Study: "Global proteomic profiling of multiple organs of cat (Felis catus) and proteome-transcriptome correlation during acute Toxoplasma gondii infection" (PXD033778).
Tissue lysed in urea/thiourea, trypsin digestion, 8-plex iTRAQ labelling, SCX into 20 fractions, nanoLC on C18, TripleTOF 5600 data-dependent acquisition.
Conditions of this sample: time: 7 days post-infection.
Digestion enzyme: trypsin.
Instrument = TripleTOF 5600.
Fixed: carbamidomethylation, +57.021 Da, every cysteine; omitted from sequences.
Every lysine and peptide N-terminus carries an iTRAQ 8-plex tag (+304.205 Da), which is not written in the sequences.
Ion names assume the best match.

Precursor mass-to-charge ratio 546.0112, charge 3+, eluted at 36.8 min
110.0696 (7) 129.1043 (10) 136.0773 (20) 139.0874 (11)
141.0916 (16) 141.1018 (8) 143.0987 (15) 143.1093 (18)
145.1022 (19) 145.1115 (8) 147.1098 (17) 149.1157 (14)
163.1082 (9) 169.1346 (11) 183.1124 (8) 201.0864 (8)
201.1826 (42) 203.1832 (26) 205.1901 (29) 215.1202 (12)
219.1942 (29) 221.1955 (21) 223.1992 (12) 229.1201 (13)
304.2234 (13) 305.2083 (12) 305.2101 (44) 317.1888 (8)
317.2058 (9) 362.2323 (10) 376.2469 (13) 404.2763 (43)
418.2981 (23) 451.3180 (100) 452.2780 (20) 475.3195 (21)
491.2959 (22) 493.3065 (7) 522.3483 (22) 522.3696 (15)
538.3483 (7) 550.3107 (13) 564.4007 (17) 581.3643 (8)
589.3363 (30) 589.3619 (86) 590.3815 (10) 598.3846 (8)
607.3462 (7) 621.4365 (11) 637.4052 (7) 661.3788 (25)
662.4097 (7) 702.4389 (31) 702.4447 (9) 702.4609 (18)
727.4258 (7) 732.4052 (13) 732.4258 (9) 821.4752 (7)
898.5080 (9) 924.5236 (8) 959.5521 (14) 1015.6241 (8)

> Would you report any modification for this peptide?
No, none.

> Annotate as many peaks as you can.
451.3180 is y1 +K | 522.3483 is y2 +A | 581.3643 is y8++ | 404.2763 is b1 +V | 475.3195 is b2 +A | 589.3619 is b3 +N | 702.4447 is b4 +I | 1015.6241 is b7 +IAE | 305.2101 is cleaved tag

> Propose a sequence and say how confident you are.
VANIIAEVAK [99%]

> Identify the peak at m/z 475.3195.
m/z 475.3195 = b2; the first 2 residues (VA), charge 1+.

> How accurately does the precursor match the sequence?
The theoretical value, m/z 546.0133, yields a relative error of -3.8 ppm.

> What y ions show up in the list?
y1, y2 and y8.